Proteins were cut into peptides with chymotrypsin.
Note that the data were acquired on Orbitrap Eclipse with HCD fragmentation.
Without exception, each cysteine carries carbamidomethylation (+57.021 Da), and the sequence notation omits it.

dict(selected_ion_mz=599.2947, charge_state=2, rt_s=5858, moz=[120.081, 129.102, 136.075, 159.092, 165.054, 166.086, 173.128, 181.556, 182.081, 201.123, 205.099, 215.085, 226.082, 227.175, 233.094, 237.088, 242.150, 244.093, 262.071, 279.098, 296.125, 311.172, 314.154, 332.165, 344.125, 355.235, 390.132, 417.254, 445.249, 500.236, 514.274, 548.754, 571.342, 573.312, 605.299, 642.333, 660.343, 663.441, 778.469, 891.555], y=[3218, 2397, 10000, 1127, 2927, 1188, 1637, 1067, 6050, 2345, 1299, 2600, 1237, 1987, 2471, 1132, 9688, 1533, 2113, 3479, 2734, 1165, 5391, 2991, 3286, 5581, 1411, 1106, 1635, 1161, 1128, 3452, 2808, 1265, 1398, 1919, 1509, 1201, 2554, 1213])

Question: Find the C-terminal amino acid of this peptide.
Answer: Y, that is, tyrosine.

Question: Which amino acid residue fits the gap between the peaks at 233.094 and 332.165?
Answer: The distance between the peaks is 99.071, which fits the residue mass of valine (V), 99.068.

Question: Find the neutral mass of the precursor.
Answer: From (m/z − 1.00728) × 2 we get 1196.575 Da.

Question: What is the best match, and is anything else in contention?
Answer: MTVLQSIENY
Posterior probability: 99%

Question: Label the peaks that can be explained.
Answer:
ion	m/z
imm Y	136.075
TV-CO internal	173.128
y1	182.081
TV internal	201.123
a2	205.099
b2-H2O	215.085
EN-H2O internal	226.082
b2	233.094
LQ internal	242.150
EN internal	244.093
y2-NH3	279.098
y2	296.125
b3-H2O	314.154
b3	332.165
a4	417.254
b4	445.249
b5	573.312
b6-H2O	642.333
b6	660.343

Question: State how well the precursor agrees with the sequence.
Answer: The calculated m/z is 599.2946, so the error is +0.1 ppm.

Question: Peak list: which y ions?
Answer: y1 and y2.

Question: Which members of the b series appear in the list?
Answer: b2, b3, b4, b5 and b6.